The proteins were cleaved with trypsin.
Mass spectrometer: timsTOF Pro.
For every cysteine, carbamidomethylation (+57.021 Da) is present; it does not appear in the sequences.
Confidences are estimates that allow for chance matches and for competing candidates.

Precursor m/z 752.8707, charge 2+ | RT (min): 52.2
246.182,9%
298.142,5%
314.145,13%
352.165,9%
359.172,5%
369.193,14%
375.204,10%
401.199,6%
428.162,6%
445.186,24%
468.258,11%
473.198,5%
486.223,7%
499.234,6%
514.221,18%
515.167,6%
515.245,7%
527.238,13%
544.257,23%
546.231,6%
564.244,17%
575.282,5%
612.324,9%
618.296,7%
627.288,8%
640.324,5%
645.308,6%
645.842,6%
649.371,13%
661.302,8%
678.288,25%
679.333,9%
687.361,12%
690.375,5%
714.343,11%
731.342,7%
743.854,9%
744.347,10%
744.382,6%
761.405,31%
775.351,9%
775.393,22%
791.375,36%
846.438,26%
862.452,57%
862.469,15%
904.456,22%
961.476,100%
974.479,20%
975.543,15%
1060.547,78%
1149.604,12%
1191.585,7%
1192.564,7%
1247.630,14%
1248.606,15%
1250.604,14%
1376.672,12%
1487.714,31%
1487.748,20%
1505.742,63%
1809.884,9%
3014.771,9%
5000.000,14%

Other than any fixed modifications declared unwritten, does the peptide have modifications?
Negative.

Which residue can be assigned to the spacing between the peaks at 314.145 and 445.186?
Gap: 131.041 | Match: methionine (M) | Residue mass: 131.040

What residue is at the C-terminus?
Lysine (K).

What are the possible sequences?
AGQGMVGLLNDGMNK - 99%

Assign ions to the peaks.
{"564.244": "y5", "678.288": "y6", "791.375": "y7", "904.456": "y8", "961.476": "y9", "1060.547": "y10", "1191.585": "y11", "1248.606": "y12", "1376.672": "y13", "314.145": "b4", "445.186": "b5", "544.257": "b6", "546.231": "y5-H2O", "428.162": "b5-NH3", "743.854": "parent-H2O²⁺", "744.347": "parent-NH3²⁺"}

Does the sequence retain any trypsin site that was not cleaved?
No missed cleavages.

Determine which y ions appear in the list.
y5, y6, y7, y8, y9, y10, y11, y12 and y13.

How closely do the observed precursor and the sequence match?
Taking 752.8660 as the calculated m/z, the error equals +6.3 ppm.